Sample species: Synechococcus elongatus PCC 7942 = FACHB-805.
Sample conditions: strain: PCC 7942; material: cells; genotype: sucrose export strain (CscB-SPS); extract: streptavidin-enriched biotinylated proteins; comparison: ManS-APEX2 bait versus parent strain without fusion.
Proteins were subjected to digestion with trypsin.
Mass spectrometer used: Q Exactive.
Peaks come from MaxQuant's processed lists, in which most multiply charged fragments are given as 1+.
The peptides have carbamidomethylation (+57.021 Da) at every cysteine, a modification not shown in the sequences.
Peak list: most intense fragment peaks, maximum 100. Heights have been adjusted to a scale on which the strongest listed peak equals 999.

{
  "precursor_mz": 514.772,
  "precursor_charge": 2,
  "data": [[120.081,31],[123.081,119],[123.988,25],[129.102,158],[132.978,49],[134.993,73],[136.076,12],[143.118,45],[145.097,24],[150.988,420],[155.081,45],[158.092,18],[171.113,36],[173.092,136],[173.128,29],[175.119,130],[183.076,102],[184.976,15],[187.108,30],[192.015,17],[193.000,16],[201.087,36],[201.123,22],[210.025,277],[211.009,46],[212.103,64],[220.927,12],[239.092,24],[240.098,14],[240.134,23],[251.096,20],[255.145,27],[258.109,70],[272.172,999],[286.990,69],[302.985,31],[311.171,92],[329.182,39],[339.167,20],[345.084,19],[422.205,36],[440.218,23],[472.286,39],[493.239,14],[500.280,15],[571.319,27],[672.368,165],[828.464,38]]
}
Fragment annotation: 175.119 y1 +R, 272.172 y2 +P, 500.280 y4 +LD, 571.319 y5 +A, 672.368 y6 +T, 828.464 y8 +GV, 201.087 b2 +EA, 258.109 b3 +G, 158.092 y1-NH3, 255.145 y2-NH3, 183.076 b2-H2O, 240.098 b3-H2O, 339.167 b4-H2O, 440.218 b5-H2O, 173.092 a2, 173.128 internal VT-CO, 201.123 internal VT, 329.182 internal AGVT
Possible peptides:
#1 EAGVTALDPR | 99%
Mods: none; Matched intensity: 50%; Neutral mass: 1027.529 Da; Order taken from the database: E1-A2, L7-D8